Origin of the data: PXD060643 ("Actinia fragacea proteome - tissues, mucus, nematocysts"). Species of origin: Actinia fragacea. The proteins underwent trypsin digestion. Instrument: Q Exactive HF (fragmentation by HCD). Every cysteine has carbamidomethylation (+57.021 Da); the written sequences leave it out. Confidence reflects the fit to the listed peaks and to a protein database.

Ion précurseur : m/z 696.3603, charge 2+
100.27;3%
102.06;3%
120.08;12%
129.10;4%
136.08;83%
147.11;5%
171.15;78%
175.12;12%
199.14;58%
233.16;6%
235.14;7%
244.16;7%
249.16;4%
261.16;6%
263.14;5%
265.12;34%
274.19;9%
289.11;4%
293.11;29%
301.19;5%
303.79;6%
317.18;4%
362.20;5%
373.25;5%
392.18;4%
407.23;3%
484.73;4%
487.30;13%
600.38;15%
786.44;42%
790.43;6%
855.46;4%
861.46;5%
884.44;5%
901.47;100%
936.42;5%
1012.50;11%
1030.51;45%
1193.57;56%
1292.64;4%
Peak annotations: y1 +R = 175.12, y2 +V = 274.19, y3 +V = 373.25, y4 +N = 487.30, y5 +L = 600.38, y7 +GE = 786.44, y8 +N(+0.98) = 901.47, y9 +E = 1030.51, y10 +Y = 1193.57, y11 +V = 1292.64, b2 +VV = 199.14, b3 +Y = 362.20, y8-NH3 = 884.44, y9-H2O = 1012.50, a2 = 171.15, VY-CO internal = 235.14, VY internal = 263.14, YE-CO internal = 265.12, YE internal = 293.11, VYE internal = 392.18, Imm-E = 102.06, Imm-Y = 136.08
Proposed peptides:
1. VVYEN(+0.98)GELNVVR, probability 99%
Mods: deamidation on N5; Monoisotopic mass: 1390.7092 Da; Precursor mass error: -2.3 ppm; Share of listed intensity explained: 87%; Cleavages seen: 10 of 11; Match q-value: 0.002; Protein match: dihydropyrimidinase (LOC116307765, A0A6P8JAU8); Precursor neutral mass: 1390.706 Da